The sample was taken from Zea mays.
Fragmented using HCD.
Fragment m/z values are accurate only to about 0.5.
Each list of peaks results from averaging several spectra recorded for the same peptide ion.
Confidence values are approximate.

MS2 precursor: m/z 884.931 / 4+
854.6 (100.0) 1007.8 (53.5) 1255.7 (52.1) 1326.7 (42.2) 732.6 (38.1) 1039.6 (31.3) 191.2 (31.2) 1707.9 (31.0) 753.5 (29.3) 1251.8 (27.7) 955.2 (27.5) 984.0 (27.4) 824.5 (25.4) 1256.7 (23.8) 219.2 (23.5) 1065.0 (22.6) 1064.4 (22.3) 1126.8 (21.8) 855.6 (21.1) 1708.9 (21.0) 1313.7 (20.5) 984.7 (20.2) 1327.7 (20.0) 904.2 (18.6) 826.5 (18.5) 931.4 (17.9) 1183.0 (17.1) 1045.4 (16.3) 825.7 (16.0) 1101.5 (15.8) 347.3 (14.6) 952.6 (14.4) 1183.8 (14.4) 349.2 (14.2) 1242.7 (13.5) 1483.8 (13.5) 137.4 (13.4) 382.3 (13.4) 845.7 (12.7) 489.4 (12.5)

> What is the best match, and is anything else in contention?
1. FAQGLASAFAAHLDQMAVPFHASESQAGSFISSR: 99%

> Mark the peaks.
  191.2 a2
  219.2 b2
  347.3 b3
  349.2 y3
  489.4 a5
  732.6 y14++
  753.5 y7
  824.5 y8
  825.7 y8 isotope
  854.6 y16++
  904.2 y17++
  931.4 y26+++
  952.6 y9
  955.2 b19-H2O++ or y27+++
  984.0 y28+++
  1007.8 y29+++
  1039.6 y10
  1045.4 y30+++
  1064.4 y31+++
  1126.8 y21++
  1183.0 y22++
  1242.7 y23-H2O++
  1251.8 y23++
  1255.7 y12
  1256.7 y12 isotope
  1313.7 y25-H2O++
  1326.7 y13
  1327.7 y13 isotope
  1707.9 y16
  1708.9 y16 isotope

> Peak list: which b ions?
b2 and b3.

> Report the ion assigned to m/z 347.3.
The annotation at m/z 347.3 is b3, which stands for the first 3 residues (FAQ), charge 1+.

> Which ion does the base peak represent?
Peak m/z 854.6 -> y16++: the last 16 residues (PFHASESQAGSFISSR), charge 2+.